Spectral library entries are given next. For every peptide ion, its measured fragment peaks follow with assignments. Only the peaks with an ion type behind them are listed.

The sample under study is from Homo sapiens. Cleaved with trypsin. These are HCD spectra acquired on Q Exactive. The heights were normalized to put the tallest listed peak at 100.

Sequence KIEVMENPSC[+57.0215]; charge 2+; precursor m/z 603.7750
	133.043 : 22 imm(C(cam))
	157.096 : 13 internal PS-28
	167.081 : 3 internal PS-18
	179.048 : 100 y1
	185.091 : 9 internal PS
	201.123 : 4 internal EV-28
	212.102 : 5 internal NP
	214.191 : 5 a2
	224.175 : 4 b2-18
	226.081 : 3 internal EN-18
	229.117 : 5 internal EV
	243.134 : 5 internal IE
	244.092 : 5 internal EN
	248.069 : 4 y2-18
	261.090 : 7 internal ME
	266.080 : 32 y2
	342.202 : 3 internal IEV
	345.120 : 8 y3-18
	353.217 : 4 b3-18
	360.158 : 4 internal EVM
	363.132 : 60 y3
	371.227 : 10 b3
	375.131 : 6 internal MEN
	442.301 : 6 a4
	470.295 : 18 b4
	506.247 : 5 b9-17^2
	594.770 : 16 precursor-18^2
	595.269 : 19 precursor-18^2+i
	601.335 : 14 b5
	606.214 : 5 y5
	730.376 : 18 b6
	737.256 : 10 y6
	827.394 : 12 b7-17
	836.330 : 3 y7
	844.420 : 46 b7
	941.473 : 4 b8
	1010.497 : 3 b9-18
	1028.503 : 31 b9
Estimated probability: 0.99